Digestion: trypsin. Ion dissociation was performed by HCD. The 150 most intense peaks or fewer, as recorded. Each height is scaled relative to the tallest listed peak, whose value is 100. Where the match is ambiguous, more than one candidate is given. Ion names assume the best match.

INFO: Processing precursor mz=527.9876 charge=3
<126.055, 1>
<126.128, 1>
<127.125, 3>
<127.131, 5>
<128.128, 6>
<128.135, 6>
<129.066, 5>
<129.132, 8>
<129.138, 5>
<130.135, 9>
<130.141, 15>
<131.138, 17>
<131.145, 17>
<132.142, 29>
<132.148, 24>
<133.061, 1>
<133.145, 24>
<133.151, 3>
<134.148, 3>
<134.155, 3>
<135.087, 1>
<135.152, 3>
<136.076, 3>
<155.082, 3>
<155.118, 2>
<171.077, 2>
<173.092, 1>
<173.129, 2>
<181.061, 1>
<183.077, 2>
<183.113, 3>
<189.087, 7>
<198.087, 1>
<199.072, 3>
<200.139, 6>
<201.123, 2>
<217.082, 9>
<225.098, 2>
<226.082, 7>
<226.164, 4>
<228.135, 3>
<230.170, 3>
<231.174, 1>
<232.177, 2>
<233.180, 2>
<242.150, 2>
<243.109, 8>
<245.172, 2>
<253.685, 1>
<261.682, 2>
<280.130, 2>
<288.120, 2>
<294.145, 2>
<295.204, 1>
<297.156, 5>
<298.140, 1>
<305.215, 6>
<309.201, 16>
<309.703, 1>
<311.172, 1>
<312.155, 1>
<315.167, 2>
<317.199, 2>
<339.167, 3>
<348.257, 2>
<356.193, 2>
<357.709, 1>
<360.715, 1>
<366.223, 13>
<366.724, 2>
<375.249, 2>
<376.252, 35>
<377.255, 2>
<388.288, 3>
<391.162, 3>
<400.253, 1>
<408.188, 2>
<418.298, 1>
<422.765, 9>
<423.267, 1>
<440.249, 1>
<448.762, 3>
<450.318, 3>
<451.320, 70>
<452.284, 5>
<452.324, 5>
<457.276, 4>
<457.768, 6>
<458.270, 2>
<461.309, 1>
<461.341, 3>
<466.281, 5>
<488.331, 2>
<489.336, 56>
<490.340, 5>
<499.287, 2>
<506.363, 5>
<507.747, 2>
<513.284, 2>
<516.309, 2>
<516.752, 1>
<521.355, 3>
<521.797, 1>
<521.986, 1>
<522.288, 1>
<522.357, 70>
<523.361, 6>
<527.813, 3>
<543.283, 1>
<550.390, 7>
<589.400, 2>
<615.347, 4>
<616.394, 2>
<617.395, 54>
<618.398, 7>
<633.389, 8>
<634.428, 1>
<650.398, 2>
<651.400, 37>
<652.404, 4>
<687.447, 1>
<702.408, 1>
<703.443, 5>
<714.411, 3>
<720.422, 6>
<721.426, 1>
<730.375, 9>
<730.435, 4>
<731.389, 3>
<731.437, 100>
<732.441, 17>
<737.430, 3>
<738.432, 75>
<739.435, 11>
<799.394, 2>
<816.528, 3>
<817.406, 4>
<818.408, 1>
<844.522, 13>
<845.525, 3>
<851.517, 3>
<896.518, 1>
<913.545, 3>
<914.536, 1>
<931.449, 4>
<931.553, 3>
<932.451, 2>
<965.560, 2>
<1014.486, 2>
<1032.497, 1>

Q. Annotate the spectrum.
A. y_1+ +K[+304.2071] 451.320; y_1++ 226.164; y_2+ +A 522.357; y_2++ 261.682; y_3+ +E 651.400; y_4+ +S 738.432; y_5+ +L 851.517; y_6+ +N 965.560; b_1+ +[+304.2071]-A 376.252; b_2+ +I 489.336; b_3+ +Q 617.395; b_4+ +N 731.437; b_5+ +L 844.522; b_6+ +S 931.553; y_3-H2O+ 633.389; y_3-H2O++ 317.199; y_4-H2O+ 720.422; y_4-H2O++ 360.715; b_4-NH3+ 714.411; b_6-H2O+ 913.545; b_6-NH3+ 914.536; a_1+ 348.257; a_2+ 461.341; a_3+ 589.400; a_4+ 703.443; a_5+ 816.528; precursor-H2O+++ 521.986; int. LS-CO 173.129; int. LS-H2O 183.113; int. SE-CO 189.087; int. SE-H2O 199.072; int. NL-CO 200.139; int. LS 201.123; int. SE 217.082; int. NL 228.135; int. IQ 242.150; int. QN 243.109; int. SEA 288.120; int. NLS-H2O 297.156; int. NLS 315.167; int. IQN 356.193; whole tag 305.215; tag reporter 126.128; tag reporter 127.125; tag reporter 127.131; tag reporter 128.128; tag reporter 128.135; tag reporter 129.132; tag reporter 129.138; tag reporter 130.135; tag reporter 130.141; tag reporter 131.138; tag reporter 131.145; tag reporter 132.142; tag reporter 132.148; tag reporter 133.145; tag reporter 133.151; tag reporter 134.148; tag reporter 134.155; tag reporter 135.152; b_1+ isotope 377.255; y_1+ isotope 452.324; b_2+ isotope 490.340; y_2+ isotope 523.361; b_3+ isotope 618.398; y_3+ isotope 652.404; y_4-H2O+ isotope 721.426; b_4+ isotope 732.441; y_4+ isotope 739.435; b_5+ isotope 845.525

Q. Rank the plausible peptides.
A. [+304.2071]-AIQNLSEAK[+304.2071] (0.99)